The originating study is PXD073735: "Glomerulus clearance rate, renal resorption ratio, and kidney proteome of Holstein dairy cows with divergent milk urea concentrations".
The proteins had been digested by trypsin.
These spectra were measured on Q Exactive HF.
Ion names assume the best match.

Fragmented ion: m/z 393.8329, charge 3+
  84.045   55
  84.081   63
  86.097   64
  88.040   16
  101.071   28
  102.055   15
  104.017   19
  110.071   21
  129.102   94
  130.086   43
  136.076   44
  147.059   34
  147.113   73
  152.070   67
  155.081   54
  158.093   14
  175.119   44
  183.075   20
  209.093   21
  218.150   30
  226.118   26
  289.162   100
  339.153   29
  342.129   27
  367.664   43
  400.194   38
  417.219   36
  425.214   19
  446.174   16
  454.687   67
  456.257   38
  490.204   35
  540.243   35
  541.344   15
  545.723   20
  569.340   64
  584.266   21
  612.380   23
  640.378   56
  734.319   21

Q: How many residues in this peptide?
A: 10 amino acid residues.

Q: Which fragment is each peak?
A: 454.69 [y7++]; 84.05 [immonium E-H2O]; 136.08 [immonium Y]; 175.12 [y1]; 367.66 [y6++]; 490.20 [y8++]; 540.24 [y4]; 339.15 [y5++]; 734.32 [y6]; 110.07 [immonium H]; 183.08 [b2-H2O]; 425.21 [y3]; 88.04 [immonium D]; 446.17 [b4]; 102.06 [a1]; 158.09 [y1-NH3]

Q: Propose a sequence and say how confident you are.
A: EAAC(pam)GHDSYR
Confidence: near certain

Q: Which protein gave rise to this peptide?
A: Adenylosuccinate lyase (ADSL, A3KN12), residues 11 to 20.